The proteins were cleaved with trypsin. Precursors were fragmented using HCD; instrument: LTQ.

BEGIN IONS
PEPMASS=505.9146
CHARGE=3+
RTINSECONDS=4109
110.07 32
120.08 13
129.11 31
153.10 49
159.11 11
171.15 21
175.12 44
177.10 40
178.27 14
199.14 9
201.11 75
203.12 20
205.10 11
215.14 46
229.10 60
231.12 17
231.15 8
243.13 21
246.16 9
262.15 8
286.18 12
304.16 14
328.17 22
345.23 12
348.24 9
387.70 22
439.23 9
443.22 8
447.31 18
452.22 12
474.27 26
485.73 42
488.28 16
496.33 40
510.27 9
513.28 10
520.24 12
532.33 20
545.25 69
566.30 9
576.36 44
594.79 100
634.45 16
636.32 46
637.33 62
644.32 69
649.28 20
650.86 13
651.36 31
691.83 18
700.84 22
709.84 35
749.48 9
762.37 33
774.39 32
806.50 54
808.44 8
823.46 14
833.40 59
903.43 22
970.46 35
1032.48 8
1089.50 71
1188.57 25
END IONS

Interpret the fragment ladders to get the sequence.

A precursor at m/z 505.9146 with charge 3+ means a neutral mass of 1514.722 Da.

Start at 19.018 (water plus a proton) and follow the y series from the C-terminus:
y1 175.12: +156.10 = R
y2 246.16: +71.04 = A
y3 345.23: +99.07 = V
y4 474.27: +129.04 = E
y5 637.33: +163.06 = Y
y6 774.39: +137.06 = H
y7 903.43: +129.04 = E
y8 1032.48: +129.05 = E
y9 1089.50: +57.02 = G
y10 1188.57: +99.07 = V
MH+ exceeds the last y ion by 327.16, corresponding to residues not identified by this step

b series, N-terminal end first, starting from the mass of a proton (1.007):
b2 229.10: +228.09 = perhaps D + L/I, or E + V, or M + P, or N + N (order unknown)
b3 328.17: +99.07 = V

Sequence with mass gaps: <228.09>VVGEEHYEVAR.

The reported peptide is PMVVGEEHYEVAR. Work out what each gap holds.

PM weighs 228.093, for the gap of 228.09.
Calculated mass 1514.719 Da; observed 1514.722 Da.

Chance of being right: 99%
What each peak is: 594.79 [y10++], 201.11 [a2], 1089.50 [y9], 545.25 [y9++], 644.32 [y11++], 637.33 [y5], 229.10 [b2], 175.12 [y1], 709.84 [y12++], 774.39 [y6], 110.07 [immonium H], 474.27 [y4], 1188.57 [y10], 903.43 [y7], 700.84 [y12-H2O++], 387.70 [y6++], 328.17 [b3], 171.15 [int. VV-CO], 203.12 [int. MV-CO], 231.12 [int. MV], 452.22 [y7++], 345.23 [y3], 199.14 [int. VV], 246.16 [y2], 443.22 [y7-H2O++], 1032.48 [y8]